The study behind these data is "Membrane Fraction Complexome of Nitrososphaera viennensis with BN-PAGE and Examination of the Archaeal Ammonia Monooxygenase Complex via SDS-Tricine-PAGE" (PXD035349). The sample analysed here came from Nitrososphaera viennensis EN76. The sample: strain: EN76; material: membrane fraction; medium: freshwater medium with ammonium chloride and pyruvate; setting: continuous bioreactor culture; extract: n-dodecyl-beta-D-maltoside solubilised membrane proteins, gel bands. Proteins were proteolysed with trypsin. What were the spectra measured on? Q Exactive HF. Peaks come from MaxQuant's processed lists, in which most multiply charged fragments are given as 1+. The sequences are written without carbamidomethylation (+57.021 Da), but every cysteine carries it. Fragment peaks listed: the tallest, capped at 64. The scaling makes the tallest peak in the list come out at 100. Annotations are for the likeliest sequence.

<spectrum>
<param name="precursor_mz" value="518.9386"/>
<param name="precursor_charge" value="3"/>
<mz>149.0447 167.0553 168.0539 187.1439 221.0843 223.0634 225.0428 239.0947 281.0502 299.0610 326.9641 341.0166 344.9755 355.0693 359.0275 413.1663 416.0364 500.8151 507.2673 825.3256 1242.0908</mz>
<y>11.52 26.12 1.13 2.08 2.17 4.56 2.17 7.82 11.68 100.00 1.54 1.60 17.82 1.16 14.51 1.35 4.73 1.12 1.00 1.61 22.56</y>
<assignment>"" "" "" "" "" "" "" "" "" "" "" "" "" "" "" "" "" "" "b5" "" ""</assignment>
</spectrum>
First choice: HAQAVIGLGNGDFQK
Posterior probability: 0.35
Also possible: something unlisted, 0.65